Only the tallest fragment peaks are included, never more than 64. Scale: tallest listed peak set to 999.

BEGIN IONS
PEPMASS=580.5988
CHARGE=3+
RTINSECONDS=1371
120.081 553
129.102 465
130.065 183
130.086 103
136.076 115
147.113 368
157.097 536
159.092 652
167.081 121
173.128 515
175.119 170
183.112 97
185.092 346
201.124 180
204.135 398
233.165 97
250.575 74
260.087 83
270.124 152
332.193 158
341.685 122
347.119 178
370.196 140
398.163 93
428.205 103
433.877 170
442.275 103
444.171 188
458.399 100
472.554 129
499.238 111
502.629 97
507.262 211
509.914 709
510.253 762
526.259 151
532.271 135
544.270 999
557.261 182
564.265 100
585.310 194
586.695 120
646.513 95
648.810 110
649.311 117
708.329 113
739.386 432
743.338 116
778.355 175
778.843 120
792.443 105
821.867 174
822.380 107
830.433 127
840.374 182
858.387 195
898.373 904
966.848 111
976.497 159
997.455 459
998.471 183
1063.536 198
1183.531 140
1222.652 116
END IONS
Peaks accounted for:
| m/z | ion |
|---|---|
| 147.113 | y1 +K |
| 332.193 | y3 +GQ |
| 544.270 | y5 +PN[Deamidated] |
| 898.373 | y8 +GC[Carbamidomethyl]H |
| 997.455 | y9 +V |
| 499.238 | y9^2+ |
| 1183.531 | y10 +W |
| 648.810 | y11^2+ +I |
| 778.355 | y14^2+ +SGD |
| 821.867 | y15^2+ +S |
| 185.092 | b2 +PS |
| 444.171 | b5 +SGD |
| 557.261 | b6 +I |
| 743.338 | b7 +W |
| 129.102 | y1-H2O |
| 130.086 | y1-NH3 |
| 167.081 | b2-H2O |
| 157.097 | a2 |
| 260.087 | int. SGD |
| 347.119 | int. SSGD |
| 159.092 | Imm-W |
| 649.311 | y11^2+ isotope |
Top candidate: PSSGDIWVGC[Carbamidomethyl]HPN[Deamidated]GQK
Estimated probability: 0.98
Runners-up: n/a
PTMs: carbamidomethylation on C10 and deamidation on N13
Mass error: +0.7 ppm
Cleavages seen: 9 of 15
Protein's organism: Homo sapiens
Precursor neutral mass: 1738.775 Da
Order not shown by the fragments: S3-D5, G9-H11, P12-N13, G14-Q15

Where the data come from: Biological source: Homo sapiens. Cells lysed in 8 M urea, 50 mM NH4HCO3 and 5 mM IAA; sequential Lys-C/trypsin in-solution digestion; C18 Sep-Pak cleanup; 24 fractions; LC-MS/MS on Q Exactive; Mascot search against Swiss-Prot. Sample details: run type: fraction series; strain: MHCC97H; material: cells; health: hepatocellular carcinoma; method: Q Exactive, data-dependent LC-MS/MS; fraction: fraction 11. The method of fragmentation was HCD.